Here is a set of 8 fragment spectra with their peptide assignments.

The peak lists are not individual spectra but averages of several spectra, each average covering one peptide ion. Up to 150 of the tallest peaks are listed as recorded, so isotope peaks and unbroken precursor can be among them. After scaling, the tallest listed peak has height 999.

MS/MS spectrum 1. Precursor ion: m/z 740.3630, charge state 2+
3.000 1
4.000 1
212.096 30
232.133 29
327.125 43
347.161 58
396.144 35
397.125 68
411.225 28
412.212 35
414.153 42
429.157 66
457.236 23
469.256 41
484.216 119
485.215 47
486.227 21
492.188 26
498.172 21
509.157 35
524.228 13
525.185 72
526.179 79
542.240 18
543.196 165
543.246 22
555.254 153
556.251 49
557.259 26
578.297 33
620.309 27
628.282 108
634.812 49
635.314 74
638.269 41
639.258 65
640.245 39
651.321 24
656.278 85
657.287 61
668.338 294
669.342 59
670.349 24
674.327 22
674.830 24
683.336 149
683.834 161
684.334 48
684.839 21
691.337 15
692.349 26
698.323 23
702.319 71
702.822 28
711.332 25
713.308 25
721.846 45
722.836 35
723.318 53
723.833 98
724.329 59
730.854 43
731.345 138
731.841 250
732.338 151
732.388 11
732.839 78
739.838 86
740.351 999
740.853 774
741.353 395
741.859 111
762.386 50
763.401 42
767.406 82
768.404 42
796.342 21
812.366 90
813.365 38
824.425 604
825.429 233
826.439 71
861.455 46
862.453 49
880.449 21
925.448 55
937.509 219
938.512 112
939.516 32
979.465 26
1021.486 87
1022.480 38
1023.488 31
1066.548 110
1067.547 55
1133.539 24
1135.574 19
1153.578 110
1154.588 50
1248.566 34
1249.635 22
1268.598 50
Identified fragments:
y(2): 232.133
y(3): 347.161
y(4): 484.216
y(5): 555.254
y(6): 668.338
y(7): 767.406
y(8): 824.425
y(9): 937.509
y(9)^2+: 469.256
y(10): 1066.548
y(11): 1153.578
y(12): 1268.598
y(12)^2+: 634.812
y(13)^2+: 683.336
b(3): 327.125
b(4): 414.153
b(5): 543.196
b(6): 656.278
b(7): 713.308
b(8): 812.366
b(9): 925.448
b(11): 1133.539
b(12): 1248.566
y(11)-H2O: 1135.574
y(13)-H2O^2+: 674.327
b(4)-H2O: 396.144
b(4)-NH3: 397.125
b(5)-H2O: 525.185
b(6)-H2O: 638.269
b(6)-NH3: 639.258
b(10)-NH3: 979.465
a(6): 628.282
precursor-H2O^2+: 731.345
precursor-NH3^2+: 731.841
precursor^2+: 740.351
int PDSE: 429.157
int PDSEI: 542.240
y(4) isotope: 485.215
y(4) 2nd isotope: 486.227
y(5) isotope: 556.251
y(5) 2nd isotope: 557.259
y(12)^2+ isotope: 635.314
b(6) isotope: 657.287
y(6) isotope: 669.342
y(6) 2nd isotope: 670.349
y(13)-H2O^2+ isotope: 674.830
y(13)^2+ isotope: 683.834
y(13)^2+ 2nd isotope: 684.334
y(13)^2+ 3rd isotope: 684.839
precursor-NH3^2+ isotope: 732.338
precursor-NH3^2+ 2nd isotope: 732.839
precursor^2+ isotope: 740.853
precursor^2+ 2nd isotope: 741.353
precursor^2+ 3rd isotope: 741.859
y(7) isotope: 768.404
b(8) isotope: 813.365
y(8) isotope: 825.429
y(8) 2nd isotope: 826.439
y(9) isotope: 938.512
y(9) 2nd isotope: 939.516
y(10) isotope: 1067.547
y(11) isotope: 1154.588
Top candidate: NPDSEIGVLAHDGR (prob. 99%)
Elemental formula: C61H98N20O23
Theoretical neutral mass: 1478.7114 Da

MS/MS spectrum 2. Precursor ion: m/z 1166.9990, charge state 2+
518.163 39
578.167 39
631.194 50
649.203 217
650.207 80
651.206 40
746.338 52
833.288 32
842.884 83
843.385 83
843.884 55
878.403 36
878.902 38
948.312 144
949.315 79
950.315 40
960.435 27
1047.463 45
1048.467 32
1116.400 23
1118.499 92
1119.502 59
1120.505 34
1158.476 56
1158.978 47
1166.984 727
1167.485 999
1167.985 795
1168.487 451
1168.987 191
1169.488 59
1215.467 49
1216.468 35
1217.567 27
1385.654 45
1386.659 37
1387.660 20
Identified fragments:
y(6): 746.338
y(8): 960.435
y(9): 1047.463
y(10): 1118.499
y(11): 1217.567
y(13): 1385.654
y(16)^2+: 842.884
y(17)^2+: 878.403
b(5): 578.167
b(6): 649.203
b(8): 833.288
b(9): 948.312
b(11): 1116.400
b(12): 1215.467
b(6)-H2O: 631.194
precursor-NH3^2+: 1158.476
precursor^2+: 1166.984
b(6) isotope: 650.207
b(6) 2nd isotope: 651.206
y(16)^2+ isotope: 843.385
y(16)^2+ 2nd isotope: 843.884
y(17)^2+ isotope: 878.902
b(9) isotope: 949.315
b(9) 2nd isotope: 950.315
y(9) isotope: 1048.467
y(10) isotope: 1119.502
y(10) 2nd isotope: 1120.505
precursor-NH3^2+ isotope: 1158.978
precursor^2+ isotope: 1167.485
precursor^2+ 2nd isotope: 1167.985
precursor^2+ 3rd isotope: 1168.487
b(12) isotope: 1216.468
y(13) isotope: 1386.659
y(13) 2nd isotope: 1387.660
Top candidate: MDTDDAPSDPAVASDVNMQEPK (prob. 90%)
Elemental formula: C94H149N25O40S2
Theoretical neutral mass: 2331.9835 Da

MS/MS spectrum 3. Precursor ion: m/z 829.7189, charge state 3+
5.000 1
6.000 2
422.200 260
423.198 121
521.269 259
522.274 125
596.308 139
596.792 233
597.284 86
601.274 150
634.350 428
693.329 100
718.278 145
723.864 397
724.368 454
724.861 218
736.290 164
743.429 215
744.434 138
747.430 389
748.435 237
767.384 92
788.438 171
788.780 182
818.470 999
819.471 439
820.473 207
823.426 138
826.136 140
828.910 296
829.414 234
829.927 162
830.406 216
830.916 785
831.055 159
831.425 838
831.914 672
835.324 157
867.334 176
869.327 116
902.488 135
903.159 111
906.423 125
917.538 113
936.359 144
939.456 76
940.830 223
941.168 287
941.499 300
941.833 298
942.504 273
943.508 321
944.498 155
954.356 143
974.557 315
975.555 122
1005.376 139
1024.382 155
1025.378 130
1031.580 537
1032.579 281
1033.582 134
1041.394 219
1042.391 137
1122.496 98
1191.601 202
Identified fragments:
y(4): 422.200
y(5): 521.269
y(6): 634.350
y(7): 747.430
y(8): 818.470
y(9): 917.538
y(10): 974.557
y(11): 1031.580
y(12): 1191.601
y(12)^2+: 596.308
y(15)^2+: 723.864
y(16)^2+: 767.384
b(7): 736.290
b(8): 867.334
b(9): 954.356
b(10): 1041.394
b(7)-H2O: 718.278
b(9)-H2O: 936.359
y(4) isotope: 423.198
y(5) isotope: 522.274
y(15)^2+ isotope: 724.368
y(15)^2+ 2nd isotope: 724.861
y(7) isotope: 748.435
y(8) isotope: 819.471
y(8) 2nd isotope: 820.473
y(10) isotope: 975.555
y(11) isotope: 1032.579
y(11) 2nd isotope: 1033.582
b(10) isotope: 1042.391
Top candidate: MLMN[+0.9840]GTSMSSPSAC[+57.0215]GGVALLVSGMK (prob. 99%)
Elemental formula: C101H175N27O35S5
Theoretical neutral mass: 2486.1347 Da

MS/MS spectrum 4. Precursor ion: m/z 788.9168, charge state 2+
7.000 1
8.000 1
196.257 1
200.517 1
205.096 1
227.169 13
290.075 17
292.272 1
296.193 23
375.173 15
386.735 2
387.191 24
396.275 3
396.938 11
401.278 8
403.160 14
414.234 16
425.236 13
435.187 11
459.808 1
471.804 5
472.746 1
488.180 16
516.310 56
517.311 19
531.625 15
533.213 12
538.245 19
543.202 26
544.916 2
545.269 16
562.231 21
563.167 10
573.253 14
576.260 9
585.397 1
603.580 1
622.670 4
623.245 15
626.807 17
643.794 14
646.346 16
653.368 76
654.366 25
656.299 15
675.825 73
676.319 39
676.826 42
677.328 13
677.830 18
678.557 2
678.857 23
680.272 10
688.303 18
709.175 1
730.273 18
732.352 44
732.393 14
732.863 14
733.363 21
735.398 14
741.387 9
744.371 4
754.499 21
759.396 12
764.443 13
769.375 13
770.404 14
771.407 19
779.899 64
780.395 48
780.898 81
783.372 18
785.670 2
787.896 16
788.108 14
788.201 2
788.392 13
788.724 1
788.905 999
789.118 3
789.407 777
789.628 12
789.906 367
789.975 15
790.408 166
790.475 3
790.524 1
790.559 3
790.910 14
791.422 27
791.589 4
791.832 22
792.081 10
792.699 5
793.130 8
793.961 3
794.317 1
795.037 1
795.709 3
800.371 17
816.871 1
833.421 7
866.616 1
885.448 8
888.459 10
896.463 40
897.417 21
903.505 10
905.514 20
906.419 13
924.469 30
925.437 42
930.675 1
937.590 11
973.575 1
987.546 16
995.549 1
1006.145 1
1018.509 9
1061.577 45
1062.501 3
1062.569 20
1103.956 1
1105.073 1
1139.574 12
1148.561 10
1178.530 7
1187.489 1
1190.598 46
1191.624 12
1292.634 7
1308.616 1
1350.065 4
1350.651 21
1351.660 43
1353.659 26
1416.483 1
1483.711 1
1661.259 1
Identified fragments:
y(3): 401.278
y(4): 516.310
y(5): 653.368
y(7): 903.505
y(9): 1061.577
y(10): 1190.598
y(11): 1350.651
y(11)^2+: 675.825
y(12)^2+: 732.393
b(2): 227.169
b(3): 387.191
b(5): 573.253
b(8): 924.469
y(8)-NH3: 987.546
b(6)-H2O: 656.299
b(7)-H2O: 769.375
b(8)-H2O: 906.419
a(5): 545.269
a(8): 896.463
precursor-H2O^2+: 779.899
precursor^2+: 788.905
int IC[+57.0215]E: 403.160
y(4) isotope: 517.311
y(5) isotope: 654.366
y(11)^2+ isotope: 676.319
y(11)^2+ 2nd isotope: 676.826
y(11)^2+ 3rd isotope: 677.328
precursor-H2O^2+ isotope: 780.395
precursor-H2O^2+ 2nd isotope: 780.898
precursor^2+ isotope: 789.407
precursor^2+ 2nd isotope: 789.906
precursor^2+ 3rd isotope: 790.408
y(9) isotope: 1062.569
Top candidate: LIC[+57.0215]EGTLHHDIIR (prob. 99%)
Elemental formula: C68H113N21O20S
Theoretical neutral mass: 1575.8191 Da

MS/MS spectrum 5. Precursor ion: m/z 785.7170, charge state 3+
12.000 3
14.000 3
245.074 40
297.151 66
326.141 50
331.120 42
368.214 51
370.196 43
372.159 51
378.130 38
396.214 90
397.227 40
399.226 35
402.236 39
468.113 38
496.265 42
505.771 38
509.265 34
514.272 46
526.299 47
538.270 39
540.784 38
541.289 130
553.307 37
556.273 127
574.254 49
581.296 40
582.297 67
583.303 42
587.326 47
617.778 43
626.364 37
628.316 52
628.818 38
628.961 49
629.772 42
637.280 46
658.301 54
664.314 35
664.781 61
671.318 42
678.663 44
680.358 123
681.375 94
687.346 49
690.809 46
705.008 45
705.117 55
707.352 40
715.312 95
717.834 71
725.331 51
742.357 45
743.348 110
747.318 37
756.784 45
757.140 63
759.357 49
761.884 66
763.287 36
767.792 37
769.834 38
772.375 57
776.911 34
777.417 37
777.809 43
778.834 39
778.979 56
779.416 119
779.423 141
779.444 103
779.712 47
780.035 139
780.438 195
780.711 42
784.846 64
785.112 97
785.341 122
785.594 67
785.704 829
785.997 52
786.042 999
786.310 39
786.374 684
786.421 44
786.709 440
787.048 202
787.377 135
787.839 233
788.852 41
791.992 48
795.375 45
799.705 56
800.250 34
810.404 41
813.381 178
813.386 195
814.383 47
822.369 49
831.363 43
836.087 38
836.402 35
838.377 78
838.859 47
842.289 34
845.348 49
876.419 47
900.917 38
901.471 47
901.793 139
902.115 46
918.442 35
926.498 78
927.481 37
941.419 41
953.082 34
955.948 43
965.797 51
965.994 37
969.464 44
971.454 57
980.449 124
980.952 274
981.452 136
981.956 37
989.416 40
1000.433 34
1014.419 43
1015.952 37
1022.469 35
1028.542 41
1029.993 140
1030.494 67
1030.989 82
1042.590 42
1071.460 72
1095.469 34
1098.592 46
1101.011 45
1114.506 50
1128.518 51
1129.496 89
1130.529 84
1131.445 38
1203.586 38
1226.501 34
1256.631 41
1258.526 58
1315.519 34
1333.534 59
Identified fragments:
y(5): 556.273
y(6): 742.357
y(7): 813.386
y(10): 1128.518
y(12)^2+: 664.781
y(13)^2+: 715.312
y(14)^2+: 788.852
y(15)^2+: 838.377
y(18)^2+: 980.449
y(19)^2+: 1029.993
y(21)^2+: 1101.011
y(22)^2+: 1129.496
b(4): 297.151
b(5): 396.214
b(7): 581.296
b(8): 680.358
b(9): 779.444
b(10): 926.498
b(12): 1098.592
y(5)-H2O: 538.270
y(6)-NH3: 725.331
y(7)-H2O: 795.375
y(18)-H2O^2+: 971.454
a(7): 553.307
precursor-H2O^3+: 779.712
precursor-NH3^3+: 780.035
precursor^3+: 785.704
precursor^3+ isotope: 786.042
precursor^3+ 2nd isotope: 786.374
precursor^3+ 3rd isotope: 786.709
y(7) isotope: 814.383
y(18)^2+ isotope: 980.952
y(18)^2+ 2nd isotope: 981.452
y(18)^2+ 3rd isotope: 981.956
y(19)^2+ isotope: 1030.494
y(19)^2+ 2nd isotope: 1030.989
Top candidate: PGAAVGQVVFTAEDAEAWHSQGK (prob. 99%)
Elemental formula: C104H155N29O34
Theoretical neutral mass: 2354.1291 Da

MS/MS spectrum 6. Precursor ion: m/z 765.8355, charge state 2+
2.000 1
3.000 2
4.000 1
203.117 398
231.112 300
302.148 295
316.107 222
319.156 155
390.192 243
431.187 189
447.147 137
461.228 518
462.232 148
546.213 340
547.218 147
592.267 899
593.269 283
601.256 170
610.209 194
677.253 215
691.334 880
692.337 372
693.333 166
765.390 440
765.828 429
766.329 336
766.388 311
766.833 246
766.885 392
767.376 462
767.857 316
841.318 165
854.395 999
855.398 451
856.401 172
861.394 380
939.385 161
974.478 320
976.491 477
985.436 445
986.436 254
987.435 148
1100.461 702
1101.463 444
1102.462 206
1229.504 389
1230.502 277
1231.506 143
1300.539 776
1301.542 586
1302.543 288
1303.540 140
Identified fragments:
y(3): 319.156
y(4): 390.192
y(5): 461.228
y(6): 592.267
y(7): 691.334
y(8): 854.395
y(9): 985.436
y(10): 1100.461
y(11): 1229.504
y(12): 1300.539
b(2): 231.112
b(3): 302.148
b(4): 431.187
b(5): 546.213
b(6): 677.253
b(8): 939.385
a(2): 203.117
precursor^2+: 765.828
int AED: 316.107
int AEDM: 447.147
y(5) isotope: 462.232
b(5) isotope: 547.218
y(6) isotope: 593.269
y(7) isotope: 692.337
y(7) 2nd isotope: 693.333
precursor^2+ isotope: 766.329
precursor^2+ 2nd isotope: 766.833
y(8) isotope: 855.398
y(8) 2nd isotope: 856.401
y(9) isotope: 986.436
y(9) 2nd isotope: 987.435
y(10) isotope: 1101.463
y(10) 2nd isotope: 1102.462
y(11) isotope: 1230.502
y(11) 2nd isotope: 1231.506
y(12) isotope: 1301.542
y(12) 2nd isotope: 1302.543
y(12) 3rd isotope: 1303.540
Top candidate: MVAEDMYVMAADGK (prob. 99%)
Elemental formula: C64H103N15O22S3
Theoretical neutral mass: 1529.6564 Da

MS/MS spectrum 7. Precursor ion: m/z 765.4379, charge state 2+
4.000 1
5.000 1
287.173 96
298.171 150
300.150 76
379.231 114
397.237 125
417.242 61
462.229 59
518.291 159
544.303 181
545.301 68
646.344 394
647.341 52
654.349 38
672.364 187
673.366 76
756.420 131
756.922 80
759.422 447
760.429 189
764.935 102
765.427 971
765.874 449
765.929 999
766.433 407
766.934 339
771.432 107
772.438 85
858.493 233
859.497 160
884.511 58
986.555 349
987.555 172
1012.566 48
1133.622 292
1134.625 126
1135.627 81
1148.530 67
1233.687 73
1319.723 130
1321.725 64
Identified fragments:
y(3): 417.242
y(4): 518.291
y(5): 646.344
y(6): 759.422
y(7): 858.493
y(8): 986.555
y(9): 1133.622
y(11): 1319.723
b(3): 298.171
b(4): 397.237
b(5): 544.303
b(6): 672.364
b(7): 771.432
b(8): 884.511
b(9): 1012.566
b(4)-H2O: 379.231
b(6)-H2O: 654.349
precursor-H2O^2+: 756.420
precursor^2+: 765.427
int SVFQ: 462.229
b(5) isotope: 545.301
y(5) isotope: 647.341
b(6) isotope: 673.366
precursor-H2O^2+ isotope: 756.922
y(6) isotope: 760.429
precursor^2+ isotope: 765.929
precursor^2+ 2nd isotope: 766.433
precursor^2+ 3rd isotope: 766.934
b(7) isotope: 772.438
y(7) isotope: 859.497
y(8) isotope: 987.555
y(9) isotope: 1134.625
y(9) 2nd isotope: 1135.627
Top candidate: PLSVFQVLQTLER (prob. 99%)
Elemental formula: C70H116N18O20
Theoretical neutral mass: 1528.8613 Da

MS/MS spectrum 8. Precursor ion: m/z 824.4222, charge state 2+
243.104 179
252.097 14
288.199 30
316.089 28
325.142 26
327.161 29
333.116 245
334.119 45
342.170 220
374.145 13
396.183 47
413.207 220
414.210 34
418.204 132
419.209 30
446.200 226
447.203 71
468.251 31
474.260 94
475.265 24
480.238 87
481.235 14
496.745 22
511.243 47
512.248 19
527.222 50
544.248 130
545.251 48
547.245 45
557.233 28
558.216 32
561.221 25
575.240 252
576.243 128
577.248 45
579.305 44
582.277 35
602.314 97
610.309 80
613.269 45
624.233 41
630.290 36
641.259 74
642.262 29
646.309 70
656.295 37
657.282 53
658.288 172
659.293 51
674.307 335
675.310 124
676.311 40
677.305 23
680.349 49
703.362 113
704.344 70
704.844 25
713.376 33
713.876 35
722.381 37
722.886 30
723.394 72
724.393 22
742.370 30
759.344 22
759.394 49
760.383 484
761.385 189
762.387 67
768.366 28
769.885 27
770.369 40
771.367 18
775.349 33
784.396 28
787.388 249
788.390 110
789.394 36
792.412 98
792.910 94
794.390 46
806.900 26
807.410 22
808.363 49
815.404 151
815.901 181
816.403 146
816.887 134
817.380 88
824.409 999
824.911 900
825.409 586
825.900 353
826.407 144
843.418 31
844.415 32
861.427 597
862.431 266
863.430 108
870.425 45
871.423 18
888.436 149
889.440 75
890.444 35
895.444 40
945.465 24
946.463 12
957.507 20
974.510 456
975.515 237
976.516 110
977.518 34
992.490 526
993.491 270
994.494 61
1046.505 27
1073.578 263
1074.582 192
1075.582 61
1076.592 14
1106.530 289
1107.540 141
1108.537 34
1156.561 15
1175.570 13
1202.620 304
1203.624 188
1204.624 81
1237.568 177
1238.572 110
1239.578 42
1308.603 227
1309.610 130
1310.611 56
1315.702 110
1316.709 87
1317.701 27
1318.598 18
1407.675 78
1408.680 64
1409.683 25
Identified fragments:
y(2): 288.199
y(4): 474.260
y(5): 602.314
y(6): 703.362
y(7): 760.383
y(8): 861.427
y(9): 974.510
y(10): 1073.578
y(11): 1202.620
y(12): 1315.702
y(13)^2+: 722.381
b(3): 333.116
b(4): 446.200
b(5): 575.240
b(6): 674.307
b(7): 787.388
b(8): 888.436
b(9): 945.465
b(10): 1046.505
y(7)-H2O: 742.370
y(8)-H2O: 843.418
y(13)-H2O^2+: 713.376
b(3)-NH3: 316.089
b(5)-CH4SO: 511.243
b(5)-H2O: 557.233
b(5)-NH3: 558.216
b(6)-CH4SO: 610.309
b(6)-H2O: 656.295
b(6)-NH3: 657.282
b(7)-CH4SO: 723.394
b(7)-NH3: 770.369
b(8)-H2O: 870.425
a(4): 418.204
a(5): 547.245
a(6): 646.309
a(7): 759.394
precursor-CH4SO^2+: 792.412
precursor-H2O^2+: 815.404
precursor-NH3^2+: 815.901
precursor^2+: 824.409
b(3) isotope: 334.119
a(4) isotope: 419.209
b(4) isotope: 447.203
y(4) isotope: 475.265
b(5)-CH4SO isotope: 512.248
b(5) isotope: 576.243
b(5) 2nd isotope: 577.248
b(6) isotope: 675.310
b(6) 2nd isotope: 676.311
b(6) 3rd isotope: 677.305
y(13)-H2O^2+ isotope: 713.876
y(13)^2+ isotope: 722.886
b(7)-CH4SO isotope: 724.393
y(7) isotope: 761.385
y(7) 2nd isotope: 762.387
b(7)-NH3 isotope: 771.367
b(7) isotope: 788.390
b(7) 2nd isotope: 789.394
precursor-CH4SO^2+ isotope: 792.910
precursor-NH3^2+ isotope: 816.403
precursor^2+ isotope: 824.911
precursor^2+ 2nd isotope: 825.409
precursor^2+ 3rd isotope: 825.900
y(8)-H2O isotope: 844.415
y(8) isotope: 862.431
y(8) 2nd isotope: 863.430
b(8)-H2O isotope: 871.423
b(8) isotope: 889.440
b(8) 2nd isotope: 890.444
b(9) isotope: 946.463
y(9) isotope: 975.515
y(9) 2nd isotope: 976.516
y(9) 3rd isotope: 977.518
y(10) isotope: 1074.582
y(10) 2nd isotope: 1075.582
y(10) 3rd isotope: 1076.592
y(11) isotope: 1203.624
y(11) 2nd isotope: 1204.624
y(12) isotope: 1316.709
y(12) 2nd isotope: 1317.701
Top candidate: M[+15.9949]GQIEVLTGTQGEIR (prob. 99%)
Elemental formula: C68H118N20O25S
Theoretical neutral mass: 1646.8298 Da

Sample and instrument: Origin (species): Zea mays. Method used for fragmentation: CID.